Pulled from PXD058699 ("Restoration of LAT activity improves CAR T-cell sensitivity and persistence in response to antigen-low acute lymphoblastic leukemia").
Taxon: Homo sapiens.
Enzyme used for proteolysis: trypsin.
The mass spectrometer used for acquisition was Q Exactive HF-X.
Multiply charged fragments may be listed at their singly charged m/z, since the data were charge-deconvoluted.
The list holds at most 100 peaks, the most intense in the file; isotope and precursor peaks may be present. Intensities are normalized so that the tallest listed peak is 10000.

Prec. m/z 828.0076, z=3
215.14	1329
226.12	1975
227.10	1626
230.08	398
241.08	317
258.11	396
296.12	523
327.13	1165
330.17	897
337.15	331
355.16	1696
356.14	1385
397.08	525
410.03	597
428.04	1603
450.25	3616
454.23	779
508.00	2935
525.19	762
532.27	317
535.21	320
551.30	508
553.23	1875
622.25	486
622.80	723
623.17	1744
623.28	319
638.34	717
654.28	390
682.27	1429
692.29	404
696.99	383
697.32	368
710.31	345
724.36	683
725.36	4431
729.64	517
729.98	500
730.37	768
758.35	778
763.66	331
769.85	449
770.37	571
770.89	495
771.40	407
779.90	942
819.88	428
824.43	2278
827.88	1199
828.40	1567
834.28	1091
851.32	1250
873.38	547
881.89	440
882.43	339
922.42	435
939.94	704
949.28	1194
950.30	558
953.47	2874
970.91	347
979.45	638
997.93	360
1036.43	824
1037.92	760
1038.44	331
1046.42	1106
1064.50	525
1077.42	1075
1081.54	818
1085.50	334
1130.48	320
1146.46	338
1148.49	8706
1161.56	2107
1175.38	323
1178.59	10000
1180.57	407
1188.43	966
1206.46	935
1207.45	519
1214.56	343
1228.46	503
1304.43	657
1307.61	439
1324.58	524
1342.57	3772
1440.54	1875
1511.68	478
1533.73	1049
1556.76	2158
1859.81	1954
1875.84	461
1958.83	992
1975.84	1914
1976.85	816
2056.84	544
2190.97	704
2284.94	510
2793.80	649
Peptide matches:
1. DNS[Phospho]PEPNDPEEPQEVSSTPSDK[Label:2H(4)] (near certain, 99%)
Modified residues: phosphorylation on S3 and a SILAC label on K22 | Molecular formula: C97H145[2H]4N26O48P | Calculated mass: 2481.0006 Da | Bonds covered: 15 of 21
Assignments: int PQ at 226.12, int PE at 227.10, b2 at 230.08, int QE at 258.11, int PND at 327.13, int EPQ-H2O at 337.15, int EPQ at 355.16, int PEE at 356.14, b3 at 397.08, y4 at 450.25, int PQEV at 454.23, b5-H3PO4 at 525.19, y10-H2O++ at 532.27, y5 at 551.30, int PEPND at 553.23, b6-H3PO4 at 622.25, b5 at 623.17, y6 at 638.34, int PNDPEE at 682.27, y7 at 725.36, y14-H2O++ at 758.35, y8 at 824.43, b7 at 834.28, b8-H3PO4 at 851.32, y16-NH3++ at 873.38, y16++ at 881.89, b8 at 949.28, y9 at 953.47, y10-NH3 at 1064.50, b10-H3PO4 at 1077.42, y10 at 1081.54, y11-NH3 at 1161.56, b10 at 1175.38, y11 at 1178.59, b11-H3PO4 at 1206.46, b11 at 1304.43, y12 at 1307.61, y14 at 1533.73, y17 at 1859.81